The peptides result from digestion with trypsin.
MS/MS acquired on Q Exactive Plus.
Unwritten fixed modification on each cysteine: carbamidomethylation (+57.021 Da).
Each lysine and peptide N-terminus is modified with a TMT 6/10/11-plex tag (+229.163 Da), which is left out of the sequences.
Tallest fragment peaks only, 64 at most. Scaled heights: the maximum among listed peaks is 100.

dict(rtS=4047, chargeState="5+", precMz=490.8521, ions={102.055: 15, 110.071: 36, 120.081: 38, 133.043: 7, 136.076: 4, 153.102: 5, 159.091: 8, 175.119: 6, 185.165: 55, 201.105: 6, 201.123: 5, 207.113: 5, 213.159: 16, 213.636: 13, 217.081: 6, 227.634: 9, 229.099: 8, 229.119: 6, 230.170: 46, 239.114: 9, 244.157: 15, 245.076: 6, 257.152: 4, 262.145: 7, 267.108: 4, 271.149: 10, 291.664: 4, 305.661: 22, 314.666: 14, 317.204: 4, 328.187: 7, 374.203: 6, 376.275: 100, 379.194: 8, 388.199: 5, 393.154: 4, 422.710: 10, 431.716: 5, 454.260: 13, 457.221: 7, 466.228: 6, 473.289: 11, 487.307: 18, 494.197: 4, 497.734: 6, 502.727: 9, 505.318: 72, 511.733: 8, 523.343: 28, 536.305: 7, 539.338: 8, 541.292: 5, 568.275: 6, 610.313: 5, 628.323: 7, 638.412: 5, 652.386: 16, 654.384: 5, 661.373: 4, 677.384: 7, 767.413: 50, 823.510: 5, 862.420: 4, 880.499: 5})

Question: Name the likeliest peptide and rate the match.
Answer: SHSSFSCLVTHEGSTVEK, firm

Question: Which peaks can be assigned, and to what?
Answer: y1 = 376.275, y2 = 505.318, b1 = 317.204, b2 = 454.260, b2 2+ = 227.634, b3 = 541.292, b3 2+ = 271.149, b4 = 628.323, b4 2+ = 314.666, b5 2+ = 388.199, b6 = 862.420, b6 2+ = 431.716, b7 2+ = 511.733, b8 2+ = 568.275, y2-H2O = 487.307, y2-H2O 2+ = 244.157, b3-H2O 2+ = 262.145, b4-H2O = 610.313, b4-H2O 2+ = 305.661, b5-H2O 2+ = 379.194, b6-H2O 2+ = 422.710, b7-H2O 2+ = 502.727, internal-LV-CO = 185.165, internal-VT = 201.123, internal-LV = 213.159, internal-VE = 229.119, internal-TH = 239.114, internal-HE = 267.108, E immonium = 102.055, H immonium = 110.071, F immonium = 120.081, C(cam) immonium = 133.043, intact tag = 230.170

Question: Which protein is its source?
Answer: Ig-like domain-containing protein (A0A8C0SZ77), residues 81 to 98; the same sequence is also encoded elsewhere (other genes: 13).